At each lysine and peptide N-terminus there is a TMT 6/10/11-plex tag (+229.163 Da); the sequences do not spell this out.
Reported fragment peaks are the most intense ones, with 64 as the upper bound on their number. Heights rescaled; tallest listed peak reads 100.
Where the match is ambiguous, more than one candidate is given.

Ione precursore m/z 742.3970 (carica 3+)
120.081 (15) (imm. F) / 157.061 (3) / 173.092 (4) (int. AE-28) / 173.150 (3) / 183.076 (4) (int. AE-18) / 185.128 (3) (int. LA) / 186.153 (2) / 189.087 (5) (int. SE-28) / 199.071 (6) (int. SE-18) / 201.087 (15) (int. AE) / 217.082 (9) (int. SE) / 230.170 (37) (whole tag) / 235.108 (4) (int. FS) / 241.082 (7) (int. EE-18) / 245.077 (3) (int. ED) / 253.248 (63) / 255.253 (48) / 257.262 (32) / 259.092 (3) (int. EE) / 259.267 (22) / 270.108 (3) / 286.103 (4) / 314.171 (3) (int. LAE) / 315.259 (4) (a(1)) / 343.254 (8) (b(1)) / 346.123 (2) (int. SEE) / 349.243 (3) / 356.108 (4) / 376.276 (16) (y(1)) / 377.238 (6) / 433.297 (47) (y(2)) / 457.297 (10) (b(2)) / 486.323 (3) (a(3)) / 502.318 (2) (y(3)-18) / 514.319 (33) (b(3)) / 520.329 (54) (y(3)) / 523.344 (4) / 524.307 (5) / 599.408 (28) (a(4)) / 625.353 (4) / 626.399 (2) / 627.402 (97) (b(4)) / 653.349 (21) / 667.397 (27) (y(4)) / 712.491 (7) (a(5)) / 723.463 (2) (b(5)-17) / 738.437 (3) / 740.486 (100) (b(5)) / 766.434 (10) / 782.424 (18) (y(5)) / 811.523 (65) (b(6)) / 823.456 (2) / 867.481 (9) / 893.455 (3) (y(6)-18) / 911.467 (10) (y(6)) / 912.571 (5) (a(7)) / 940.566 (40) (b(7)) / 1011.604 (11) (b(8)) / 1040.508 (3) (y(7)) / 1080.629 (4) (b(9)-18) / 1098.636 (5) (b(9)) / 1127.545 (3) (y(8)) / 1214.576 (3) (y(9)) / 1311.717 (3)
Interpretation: LNGLLAEASSEEDFSGK - 0.99
Mods: only the fixed ones
Chemical formula: C91[13C]8H159N21[15N]2O34
Calculated mass: 2224.1629 Da
Backbone bonds with an ion: 16 of 16
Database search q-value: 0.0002
Organism: Pisum sativum
Neutral mass: 2224.169 Da
Residues the ladder does not order: none

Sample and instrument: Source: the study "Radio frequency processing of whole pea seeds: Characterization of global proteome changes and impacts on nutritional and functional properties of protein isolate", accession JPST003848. Sample source (organism): Lathyrus oleraceus subsp. oleraceus. Digestion enzyme: trypsin. Mass spectrometer: Q Exactive.